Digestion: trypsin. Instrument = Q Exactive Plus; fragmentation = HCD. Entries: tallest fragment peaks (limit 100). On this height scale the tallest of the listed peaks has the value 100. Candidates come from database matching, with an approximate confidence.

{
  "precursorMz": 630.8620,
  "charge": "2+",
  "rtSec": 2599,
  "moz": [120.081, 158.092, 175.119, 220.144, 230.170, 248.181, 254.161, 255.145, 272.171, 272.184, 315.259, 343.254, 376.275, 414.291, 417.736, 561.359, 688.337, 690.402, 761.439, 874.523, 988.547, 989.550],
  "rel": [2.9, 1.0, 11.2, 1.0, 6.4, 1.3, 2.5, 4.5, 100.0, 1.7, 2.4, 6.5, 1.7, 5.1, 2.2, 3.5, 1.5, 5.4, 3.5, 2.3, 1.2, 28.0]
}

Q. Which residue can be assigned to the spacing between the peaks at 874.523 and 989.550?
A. A gap of 115.027 fits aspartate (D), residue mass 115.027.

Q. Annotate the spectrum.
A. 175.119 is y_1, 272.171 is y_2, 343.254 is b_1, 414.291 is b_2, 561.359 is b_3, 690.402 is b_4, 761.439 is b_5, 874.523 is b_6, 989.550 is b_7, 158.092 is y_1-NH3, 254.161 is y_2-H2O, 255.145 is y_2-NH3, 315.259 is a_1, 120.081 is imm(F), 230.170 is intact tag

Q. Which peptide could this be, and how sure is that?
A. (+229.16)-LAFEALDPR
Reliability: 99%

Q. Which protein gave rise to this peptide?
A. 1-deoxy-D-xylulose 5-phosphate reductoisomerase (dxr, A0ABX6NEX3), residues 328 to 336.

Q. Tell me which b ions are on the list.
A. b1, b2, b3, b4, b5, b6 and b7.

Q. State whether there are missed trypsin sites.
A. No, none.

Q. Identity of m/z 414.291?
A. The peak at m/z 414.291 belongs to b_2, i.e. the first 2 residues (LA), charge 1+.